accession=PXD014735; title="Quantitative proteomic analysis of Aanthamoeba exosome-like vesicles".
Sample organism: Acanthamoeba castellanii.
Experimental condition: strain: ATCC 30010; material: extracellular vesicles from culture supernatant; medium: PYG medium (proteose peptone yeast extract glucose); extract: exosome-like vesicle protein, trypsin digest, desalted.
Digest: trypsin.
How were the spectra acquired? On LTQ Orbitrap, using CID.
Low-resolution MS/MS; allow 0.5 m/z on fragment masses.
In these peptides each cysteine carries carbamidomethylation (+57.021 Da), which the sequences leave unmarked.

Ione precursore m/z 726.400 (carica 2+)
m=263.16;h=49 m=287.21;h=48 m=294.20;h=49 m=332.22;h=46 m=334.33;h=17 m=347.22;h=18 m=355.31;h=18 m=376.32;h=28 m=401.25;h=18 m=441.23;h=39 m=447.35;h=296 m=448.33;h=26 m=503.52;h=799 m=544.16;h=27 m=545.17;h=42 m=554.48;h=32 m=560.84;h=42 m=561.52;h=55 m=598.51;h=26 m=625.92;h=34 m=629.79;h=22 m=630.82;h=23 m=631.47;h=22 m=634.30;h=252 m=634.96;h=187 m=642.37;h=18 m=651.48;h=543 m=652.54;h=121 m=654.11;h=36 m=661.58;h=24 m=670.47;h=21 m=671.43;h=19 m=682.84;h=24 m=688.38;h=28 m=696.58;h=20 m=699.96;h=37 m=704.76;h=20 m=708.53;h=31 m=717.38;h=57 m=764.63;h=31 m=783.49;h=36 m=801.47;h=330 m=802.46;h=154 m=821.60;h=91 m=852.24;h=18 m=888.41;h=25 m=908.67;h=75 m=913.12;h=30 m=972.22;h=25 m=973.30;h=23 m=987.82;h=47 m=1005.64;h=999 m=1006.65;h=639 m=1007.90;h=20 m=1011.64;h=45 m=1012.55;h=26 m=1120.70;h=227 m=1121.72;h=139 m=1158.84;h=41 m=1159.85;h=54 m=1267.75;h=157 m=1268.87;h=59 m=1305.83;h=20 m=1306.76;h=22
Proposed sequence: ALFDPSGLPLFFK (99%)
Modified residues: none
Explained intensity: 82%
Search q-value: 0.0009
From protein: Amine oxidase (ACA1_097590, L8GK33)
Location: 106-118
Organism: Acanthamoeba castellanii
Neutral mass: 1450.785 Da
Order not fixed by the main ion series: A1-L2
Fragment assignments: 294.20 y2, 332.22 b3, 441.23 y3, 447.35 b4, 448.33 b4 M+1, 503.52 y9++, 554.48 y4, 560.84 y10++, 631.47 b6, 634.30 y11++ or y5-NH3, 651.48 y5, 652.54 y5 M+1, 670.47 b7-H2O, 688.38 b7, 764.63 y6, 783.49 b8-H2O, 801.47 b8, 802.46 b8 M+1, 821.60 y7, 908.67 y8, 1005.64 y9, 1006.65 y9 M+1, 1011.64 b10, 1012.55 b10 M+1, 1120.70 y10, 1121.72 y10 M+1, 1158.84 b11, 1267.75 y11, 1268.87 y11 M+1, 1305.83 b12